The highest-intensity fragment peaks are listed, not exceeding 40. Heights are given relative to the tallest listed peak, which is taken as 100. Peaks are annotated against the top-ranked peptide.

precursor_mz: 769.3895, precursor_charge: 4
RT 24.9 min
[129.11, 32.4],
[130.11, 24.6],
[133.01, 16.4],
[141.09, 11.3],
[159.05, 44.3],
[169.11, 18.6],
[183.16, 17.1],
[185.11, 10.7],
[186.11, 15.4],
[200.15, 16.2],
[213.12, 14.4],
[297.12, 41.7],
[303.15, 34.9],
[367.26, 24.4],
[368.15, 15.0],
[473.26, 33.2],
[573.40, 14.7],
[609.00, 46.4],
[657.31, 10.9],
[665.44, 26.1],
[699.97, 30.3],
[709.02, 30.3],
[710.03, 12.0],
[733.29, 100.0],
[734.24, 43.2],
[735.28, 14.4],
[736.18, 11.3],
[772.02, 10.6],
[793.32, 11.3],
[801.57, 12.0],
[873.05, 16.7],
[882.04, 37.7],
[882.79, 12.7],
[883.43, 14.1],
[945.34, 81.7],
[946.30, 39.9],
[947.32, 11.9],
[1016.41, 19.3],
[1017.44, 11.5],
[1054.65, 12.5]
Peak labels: [(733.29, "y6"), (945.34, "y8"), (609.00, "b12++"), (159.05, "W immonium"), (734.24, "y6 M+1"), (946.30, "y8 M+1"), (882.04, "b16++"), (303.15, "y2"), (473.26, "b14+++ or y8++"), (699.97, "b14-H2O++"), (709.02, "b14++"), (665.44, "b13++"), (367.26, "y6++"), (1016.41, "y9"), (873.05, "b16-H2O++ or y15++"), (573.40, "b11++"), (1017.44, "y9 M+1")]
Candidate: KIPNAHTIGVNAISWC[Carbamidomethyl]PAQAPDPAFDQR
Certainty: fairly high
Elemental formula: C136H208N40O40S
Error: +3.1 ppm
Share of listed intensity explained: 63%
Organism: Drosophila melanogaster

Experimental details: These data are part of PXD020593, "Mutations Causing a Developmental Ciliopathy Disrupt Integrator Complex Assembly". Species listed for the study: Drosophila melanogaster and Homo sapiens. Sample conditions: strain: S2. The peptides come from proteins digested with trypsin. Instrument for these spectra: Orbitrap Fusion. Fragment masses are of low resolution, good to about 0.5 m/z.